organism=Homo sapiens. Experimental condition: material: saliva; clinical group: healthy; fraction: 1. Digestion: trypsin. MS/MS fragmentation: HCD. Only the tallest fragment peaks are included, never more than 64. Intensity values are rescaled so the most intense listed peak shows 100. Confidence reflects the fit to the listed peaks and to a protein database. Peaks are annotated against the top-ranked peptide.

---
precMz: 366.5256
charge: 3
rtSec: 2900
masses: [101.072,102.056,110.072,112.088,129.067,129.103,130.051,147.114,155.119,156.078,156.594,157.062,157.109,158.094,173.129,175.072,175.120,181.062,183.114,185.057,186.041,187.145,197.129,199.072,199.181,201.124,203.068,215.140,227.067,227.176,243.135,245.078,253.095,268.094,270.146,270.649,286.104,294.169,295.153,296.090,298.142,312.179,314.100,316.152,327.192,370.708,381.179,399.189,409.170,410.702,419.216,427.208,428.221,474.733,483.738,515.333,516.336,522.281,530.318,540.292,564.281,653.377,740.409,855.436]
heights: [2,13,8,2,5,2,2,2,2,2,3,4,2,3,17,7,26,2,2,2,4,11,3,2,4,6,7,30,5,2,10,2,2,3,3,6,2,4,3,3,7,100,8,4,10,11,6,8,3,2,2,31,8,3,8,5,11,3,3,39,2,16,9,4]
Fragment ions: 175.120 y(1) +R, 312.179 y(2) +H, 156.594 y(2)++, 427.208 y(3) +D, 540.292 y(4) +L, 270.649 y(4)++, 653.377 y(5) +L, 327.192 y(5)++, 740.409 y(6) +S, 370.708 y(6)++, 855.436 y(7) +N(+0.98), 428.221 y(7)++, 243.135 b(2) +LE, 157.109 y(1)-H2O, 158.094 y(1)-NH3, 294.169 y(2)-H2O, 295.153 y(2)-NH3, 522.281 y(4)-H2O, 419.216 y(7)-H2O++, 483.738 y(8)-H2O++, 215.140 a(2), 173.129 internal-SL-CO, 175.072 internal-N(+0.98)S-CO, 183.114 internal-SL-H2O, 185.057 internal-N(+0.98)S-H2O, 199.181 internal-LL-CO, 201.124 internal-SL, 203.068 internal-N(+0.98)S, 227.067 internal-EN(+0.98)-H2O, 227.176 internal-LL, 245.078 internal-EN(+0.98), 253.095 internal-DH, 298.142 internal-N(+0.98)SL-H2O, 316.152 internal-N(+0.98)SL, 102.056 immonium E, 110.072 immonium H, 112.088 immonium R-NH3
Best match: LEN(+0.98)SLLDHR
Confidence in the match: almost certain
Modifications: deamidation on N3
Molecular formula: C46H76N14O17
Theoretical neutral mass: 1096.5513 Da
Precursor mass error: +3.3 ppm
Share of listed intensity explained: 80%
Protein: Carbonic anhydrase 6 (CA6, P23280)
Position in protein: 247-255
Organism: Homo sapiens
Order not shown by the fragments: L1-E2